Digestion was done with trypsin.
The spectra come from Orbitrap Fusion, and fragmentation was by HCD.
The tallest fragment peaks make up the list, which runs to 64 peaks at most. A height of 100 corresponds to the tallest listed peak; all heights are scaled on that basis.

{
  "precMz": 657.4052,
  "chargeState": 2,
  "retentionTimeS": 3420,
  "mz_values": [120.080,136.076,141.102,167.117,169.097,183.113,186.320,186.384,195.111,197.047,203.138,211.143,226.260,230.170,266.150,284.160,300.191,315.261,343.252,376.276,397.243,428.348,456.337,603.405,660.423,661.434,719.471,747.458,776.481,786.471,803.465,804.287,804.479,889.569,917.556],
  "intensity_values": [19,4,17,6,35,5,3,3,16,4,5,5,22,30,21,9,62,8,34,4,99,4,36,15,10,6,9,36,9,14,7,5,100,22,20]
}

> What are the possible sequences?
(+229.16)-LLFGSGLPPAL [0.99]

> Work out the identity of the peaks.
120.080  imm. F
141.102  internal PA-CO
167.117  internal PP-CO
169.097  internal PA
195.111  internal PP
203.138  y2
211.143  internal LP
230.170  intact tag
266.150  internal PPA
300.191  y3
315.261  a1
343.252  b1
397.243  y4
456.337  b2
603.405  b3
660.423  b4
747.458  b5
776.481  a6
786.471  b6-H2O
804.479  b6
889.569  a7
917.556  b7